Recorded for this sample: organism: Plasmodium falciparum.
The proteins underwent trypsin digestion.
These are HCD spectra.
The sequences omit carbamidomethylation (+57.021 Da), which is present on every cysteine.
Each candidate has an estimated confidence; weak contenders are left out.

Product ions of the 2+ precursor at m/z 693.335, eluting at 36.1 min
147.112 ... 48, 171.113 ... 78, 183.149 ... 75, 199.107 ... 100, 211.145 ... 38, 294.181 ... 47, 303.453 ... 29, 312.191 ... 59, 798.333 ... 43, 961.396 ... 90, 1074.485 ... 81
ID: TPILYMDEEFK
Probability correct: 0.99
Not ruled out: none found
Modified residues: none | Formula: C64H96N12O20S | Theoretical neutral mass: 1384.6585 Da | Backbone bonds with an ion: 6 of 10 | Order taken from the database: T1-P2, M6-E9
What each peak is:
147.112 ... 48 "y(1)", 171.113 ... 78 "a(2)", 183.149 ... 75 "internal PI-28", 199.107 ... 100 "b(2)", 211.145 ... 38 "internal PI", 294.181 ... 47 "y(2)", 303.453 ... 29 "unassigned", 312.191 ... 59 "b(3)", 798.333 ... 43 "y(6)", 961.396 ... 90 "y(7)", 1074.485 ... 81 "y(8)"